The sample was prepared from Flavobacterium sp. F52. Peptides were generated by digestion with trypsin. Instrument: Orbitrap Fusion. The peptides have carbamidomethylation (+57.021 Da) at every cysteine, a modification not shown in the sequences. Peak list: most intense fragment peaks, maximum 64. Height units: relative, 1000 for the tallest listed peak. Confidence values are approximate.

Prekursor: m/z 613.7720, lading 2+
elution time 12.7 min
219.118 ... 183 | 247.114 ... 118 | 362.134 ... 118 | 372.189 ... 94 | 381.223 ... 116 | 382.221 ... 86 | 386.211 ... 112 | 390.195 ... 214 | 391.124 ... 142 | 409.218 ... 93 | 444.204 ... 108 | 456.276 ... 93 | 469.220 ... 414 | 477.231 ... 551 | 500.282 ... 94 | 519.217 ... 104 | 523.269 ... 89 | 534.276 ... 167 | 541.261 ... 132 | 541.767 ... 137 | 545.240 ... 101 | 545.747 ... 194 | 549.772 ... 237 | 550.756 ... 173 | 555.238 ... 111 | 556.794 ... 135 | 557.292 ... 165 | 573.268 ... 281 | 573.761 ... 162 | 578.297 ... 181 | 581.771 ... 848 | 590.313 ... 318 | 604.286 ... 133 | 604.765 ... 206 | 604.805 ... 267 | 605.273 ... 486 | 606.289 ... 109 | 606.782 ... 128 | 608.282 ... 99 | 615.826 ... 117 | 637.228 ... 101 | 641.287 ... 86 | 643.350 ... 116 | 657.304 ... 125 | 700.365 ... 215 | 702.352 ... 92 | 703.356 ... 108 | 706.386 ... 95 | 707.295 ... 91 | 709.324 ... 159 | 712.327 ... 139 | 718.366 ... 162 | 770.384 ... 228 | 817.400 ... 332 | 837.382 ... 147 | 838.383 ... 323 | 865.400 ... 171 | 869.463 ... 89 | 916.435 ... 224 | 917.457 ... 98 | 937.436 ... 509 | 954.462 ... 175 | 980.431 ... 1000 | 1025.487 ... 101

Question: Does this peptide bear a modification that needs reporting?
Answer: Yes. Present: oxidation on M1 and oxidation on M4.

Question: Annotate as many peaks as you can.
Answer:
390.195 → y3
477.231 → y4
590.313 → y5
718.366 → y6
865.400 → y7
980.431 → y8
247.114 → b2
362.134 → b3
637.228 → b5
372.189 → y3-H2O
700.365 → y6-H2O
916.435 → y8-CH4SO
219.118 → a2
581.771 → precursor-CH4SO²⁺
604.765 → precursor-H2O²⁺
391.124 → internal DM[Oxidation]Q
444.204 → internal LSNE

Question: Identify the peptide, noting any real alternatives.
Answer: M[Oxidation]VDM[Oxidation]QLSNEK
Estimated probability: 0.99
Not ruled out: n/a
Apparently also in the isolation window: ASLHNADQIEK, charge 2, m/z 613.31; its peaks: b4 409.218, y6 703.356, b7 709.324, y7 817.400, b8 837.382, y8 954.462